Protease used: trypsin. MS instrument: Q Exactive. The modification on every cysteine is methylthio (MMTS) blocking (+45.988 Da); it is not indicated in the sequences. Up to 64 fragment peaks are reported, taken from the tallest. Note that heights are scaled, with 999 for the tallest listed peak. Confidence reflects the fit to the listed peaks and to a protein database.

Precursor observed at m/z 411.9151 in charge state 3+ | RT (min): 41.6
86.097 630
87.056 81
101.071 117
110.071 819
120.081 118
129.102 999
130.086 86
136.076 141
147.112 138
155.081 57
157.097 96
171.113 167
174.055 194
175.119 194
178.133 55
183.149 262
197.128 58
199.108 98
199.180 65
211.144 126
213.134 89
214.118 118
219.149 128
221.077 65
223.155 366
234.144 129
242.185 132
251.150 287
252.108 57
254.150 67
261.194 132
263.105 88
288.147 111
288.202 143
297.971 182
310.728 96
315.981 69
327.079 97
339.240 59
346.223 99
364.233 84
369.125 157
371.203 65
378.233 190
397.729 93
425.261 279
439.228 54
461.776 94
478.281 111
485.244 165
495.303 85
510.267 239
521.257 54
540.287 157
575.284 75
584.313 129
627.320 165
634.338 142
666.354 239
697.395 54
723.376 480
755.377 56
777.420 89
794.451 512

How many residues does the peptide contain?
Residue count: 11.

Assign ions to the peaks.
147.112 is y(1), 234.144 is y(2), 371.203 is y(3), 485.244 is y(4), 584.313 is y(5), 697.395 is y(6), 794.451 is y(7), 397.729 is y(7)++, 461.776 is y(8)++, 378.233 is y(10)+++, 199.108 is b(2), 129.102 is y(1)-H2O, 130.086 is y(1)-NH3, 777.420 is y(7)-NH3, 171.113 is a(2), 339.240 is internal-PLK, 86.097 is L/I immonium, 87.056 is N immonium, 110.071 is H immonium

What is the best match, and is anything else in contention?
TPLKPLVNHSK, probability 0.99
Likely also present: HILNQSDHLR/3 at m/z 411.55, with 175.119 is y(1), 251.150 is b(2), 288.202 is y(2), 364.233 is b(3), 425.261 is y(3), 540.287 is y(4), 627.320 is y(5), 755.377 is y(6)